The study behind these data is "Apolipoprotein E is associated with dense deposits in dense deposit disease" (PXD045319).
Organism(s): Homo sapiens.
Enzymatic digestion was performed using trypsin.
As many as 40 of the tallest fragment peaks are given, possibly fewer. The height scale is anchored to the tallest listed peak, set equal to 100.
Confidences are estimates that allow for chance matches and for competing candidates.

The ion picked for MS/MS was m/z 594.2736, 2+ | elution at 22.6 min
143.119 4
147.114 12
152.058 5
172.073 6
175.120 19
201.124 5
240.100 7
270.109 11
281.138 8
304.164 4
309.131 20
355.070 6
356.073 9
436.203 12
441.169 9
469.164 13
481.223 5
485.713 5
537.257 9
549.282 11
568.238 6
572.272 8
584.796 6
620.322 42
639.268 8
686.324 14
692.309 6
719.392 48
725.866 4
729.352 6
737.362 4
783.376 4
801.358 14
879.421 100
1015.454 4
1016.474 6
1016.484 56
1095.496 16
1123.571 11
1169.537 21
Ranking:
1) [Carbamidomethyl]-GGHC[Carbamidomethyl]VALC[Carbamidomethyl]TR: fairly confident
PTMs: carbamidomethylation on the N-terminus, carbamidomethylation on C4 and carbamidomethylation on C8 | Precursor error: -0.8 ppm | Matched intensity: 56% | Backbone bonds with an ion: 8 of 9 | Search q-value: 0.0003 | Observed mass: 1186.533 Da | Order not fixed by the main ion series: C8-T9
Ions assigned:
143.119 4 none
147.114 12 none
152.058 5 none
172.073 6 b2
175.120 19 y1
201.124 5 none
240.100 7 none
270.109 11 none
281.138 8 a3
304.164 4 none
309.131 20 b3
355.070 6 none
356.073 9 none
436.203 12 y3
441.169 9 a4
469.164 13 b4
481.223 5 none
485.713 5 none
537.257 9 y9 2+
549.282 11 y4
568.238 6 b5
572.272 8 none
584.796 6 none
620.322 42 y5
639.268 8 b6
686.324 14 none
692.309 6 none
719.392 48 y6
725.866 4 none
729.352 6 none
737.362 4 none
783.376 4 none
801.358 14 none
879.421 100 y7
1015.454 4 none
1016.474 6 y8
1016.484 56 none
1095.496 16 none
1123.571 11 none
1169.537 21 none